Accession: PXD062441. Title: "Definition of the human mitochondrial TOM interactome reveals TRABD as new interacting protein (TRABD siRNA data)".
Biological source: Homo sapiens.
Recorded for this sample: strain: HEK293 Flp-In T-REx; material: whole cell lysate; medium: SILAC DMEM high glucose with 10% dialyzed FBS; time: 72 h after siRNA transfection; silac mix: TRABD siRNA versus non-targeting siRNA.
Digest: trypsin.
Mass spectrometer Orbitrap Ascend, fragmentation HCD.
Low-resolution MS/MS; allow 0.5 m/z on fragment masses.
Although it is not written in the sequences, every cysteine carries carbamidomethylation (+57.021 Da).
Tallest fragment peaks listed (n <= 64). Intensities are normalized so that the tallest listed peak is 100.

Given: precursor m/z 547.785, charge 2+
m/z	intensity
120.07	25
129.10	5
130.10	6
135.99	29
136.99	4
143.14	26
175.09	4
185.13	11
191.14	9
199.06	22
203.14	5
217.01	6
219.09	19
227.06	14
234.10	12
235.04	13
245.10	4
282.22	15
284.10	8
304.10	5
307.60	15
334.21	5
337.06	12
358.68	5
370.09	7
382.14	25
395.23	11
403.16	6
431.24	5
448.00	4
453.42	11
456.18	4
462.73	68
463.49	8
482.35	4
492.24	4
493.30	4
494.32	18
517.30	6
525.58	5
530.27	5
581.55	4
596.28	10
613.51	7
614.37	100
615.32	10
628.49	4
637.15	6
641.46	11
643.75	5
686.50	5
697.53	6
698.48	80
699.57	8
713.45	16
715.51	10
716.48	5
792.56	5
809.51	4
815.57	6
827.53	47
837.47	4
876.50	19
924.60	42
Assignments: 185.13 -> y(1) +R(+10.01), 370.09 -> y(4) +GAG, 517.30 -> y(5) +F, 614.37 -> y(6) +P, 307.60 -> y(6)(2+), 713.45 -> y(7) +V, 876.50 -> y(8) +Y, 219.09 -> b(2) +FA, 382.14 -> b(3) +Y, 191.14 -> a(2), 135.99 -> immonium Y, 615.32 -> y(6)+i
Match: FAYVPFGAGR(+10.01)
Assignment confidence: high
Modifications: a heavy SILAC label on R10
Monoisotopic mass: 1093.5584 Da
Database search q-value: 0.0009
Protein match: Lanosterol 14-alpha demethylase (CYP51A1, Q16850)
Observed mass: 1093.555 Da
Order taken from the database: F1-A2, G7-G9